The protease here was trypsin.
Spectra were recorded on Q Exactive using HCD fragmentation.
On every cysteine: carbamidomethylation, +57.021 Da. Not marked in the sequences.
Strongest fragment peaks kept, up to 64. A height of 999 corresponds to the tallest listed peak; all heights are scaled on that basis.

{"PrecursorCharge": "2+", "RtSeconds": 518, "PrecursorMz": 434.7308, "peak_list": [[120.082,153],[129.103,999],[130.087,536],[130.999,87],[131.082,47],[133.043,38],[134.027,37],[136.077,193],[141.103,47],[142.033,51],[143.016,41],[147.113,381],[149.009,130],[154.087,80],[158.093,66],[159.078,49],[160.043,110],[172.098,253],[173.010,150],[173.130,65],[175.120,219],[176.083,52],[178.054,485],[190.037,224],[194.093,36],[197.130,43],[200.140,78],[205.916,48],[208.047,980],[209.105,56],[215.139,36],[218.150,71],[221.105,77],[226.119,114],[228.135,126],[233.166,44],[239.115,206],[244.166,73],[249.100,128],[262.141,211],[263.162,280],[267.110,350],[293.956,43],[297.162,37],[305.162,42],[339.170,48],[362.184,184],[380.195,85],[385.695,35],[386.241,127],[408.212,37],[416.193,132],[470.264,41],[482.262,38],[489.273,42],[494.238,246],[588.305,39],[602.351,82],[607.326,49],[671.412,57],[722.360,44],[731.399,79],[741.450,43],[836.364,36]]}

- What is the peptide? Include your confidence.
  - HEINLDK	confident

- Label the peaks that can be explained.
  y1-H2O 129.10
y1-NH3 130.09
y1 147.11
a2 239.12
b2-H2O 249.10
y2 262.14
b2 267.11
b3-H2O 362.18
b3 380.20
int EINL 470.26
y4 489.27
b4 494.24
y5 602.35
b5 607.33
y6 731.40